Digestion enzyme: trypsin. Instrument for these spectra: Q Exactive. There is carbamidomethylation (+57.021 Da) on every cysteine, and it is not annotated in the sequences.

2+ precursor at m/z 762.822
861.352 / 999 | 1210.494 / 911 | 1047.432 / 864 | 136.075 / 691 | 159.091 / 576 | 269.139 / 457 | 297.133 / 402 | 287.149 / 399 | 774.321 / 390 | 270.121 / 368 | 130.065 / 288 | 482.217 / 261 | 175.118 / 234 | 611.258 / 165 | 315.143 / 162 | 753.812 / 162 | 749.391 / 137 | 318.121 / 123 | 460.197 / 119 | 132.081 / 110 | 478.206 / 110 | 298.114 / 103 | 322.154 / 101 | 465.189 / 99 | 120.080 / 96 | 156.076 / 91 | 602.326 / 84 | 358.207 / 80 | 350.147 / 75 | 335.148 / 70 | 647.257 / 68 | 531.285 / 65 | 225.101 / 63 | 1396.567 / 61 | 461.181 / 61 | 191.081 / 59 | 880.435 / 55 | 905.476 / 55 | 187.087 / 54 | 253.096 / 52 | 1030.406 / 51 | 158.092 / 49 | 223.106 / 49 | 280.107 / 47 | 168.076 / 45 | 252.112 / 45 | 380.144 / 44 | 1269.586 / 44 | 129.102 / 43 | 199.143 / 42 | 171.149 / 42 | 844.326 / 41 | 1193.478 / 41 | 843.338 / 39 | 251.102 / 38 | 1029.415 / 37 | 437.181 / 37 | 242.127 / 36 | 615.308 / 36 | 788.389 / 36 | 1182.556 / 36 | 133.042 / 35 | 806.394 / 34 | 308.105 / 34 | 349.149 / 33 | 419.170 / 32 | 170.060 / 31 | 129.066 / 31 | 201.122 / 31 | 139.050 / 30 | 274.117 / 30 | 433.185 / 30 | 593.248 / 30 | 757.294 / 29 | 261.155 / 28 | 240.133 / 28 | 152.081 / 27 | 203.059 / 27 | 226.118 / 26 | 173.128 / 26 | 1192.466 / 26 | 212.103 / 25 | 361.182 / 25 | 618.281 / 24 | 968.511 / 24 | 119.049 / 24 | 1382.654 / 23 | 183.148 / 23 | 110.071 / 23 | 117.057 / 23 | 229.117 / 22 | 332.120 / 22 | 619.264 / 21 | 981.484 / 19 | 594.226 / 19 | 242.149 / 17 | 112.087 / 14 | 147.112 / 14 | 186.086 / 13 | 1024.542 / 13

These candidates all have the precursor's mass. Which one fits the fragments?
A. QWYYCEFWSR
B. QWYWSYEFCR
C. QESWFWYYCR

QWYWSYEFCR, option B.

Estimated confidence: very high
Marked peaks: 861.352 = y6; 1210.494 = y8; 1047.432 = y7; 136.075 = imm Y; 159.091 = imm W; 297.133 = b2-18; 287.149 = a2; 774.321 = y5; 482.217 = y3; 175.118 = y1; 611.258 = y4; 315.143 = b2; 753.812 = precursor-18^2; 318.121 = y2-17; 460.197 = b3-18; 478.206 = b3; 298.114 = b2-17; 322.154 = int(WY-28); 465.189 = y3-17; 120.080 = imm F; 350.147 = int(WY); 335.148 = y2; 647.257 = b4-17; 1396.567 = y9; 461.181 = b3-17; 1030.406 = y7-17; 158.092 = y1-17; 223.106 = int(SY-28); 380.144 = int(SYE); 844.326 = y6-17; 1193.478 = y8-17; 843.338 = y6-18; 251.102 = int(SY); 1029.415 = y7-18; 437.181 = int(YWS); 133.042 = imm C(cam); 308.105 = int(FC); 419.170 = int(YWS-18); 274.117 = int(WS); 593.248 = y4-18; 757.294 = y5-17; 594.226 = y4-17; 112.087 = imm R-17
Looks chimeric with: KDLYANTVLSGGSTMFAGIADR (3+), giving 361.182 = y3; 531.285 = y5; 602.326 = y6; 749.391 = y7; 880.435 = y8; 981.484 = y9; 1182.556 = y12; 1269.586 = y13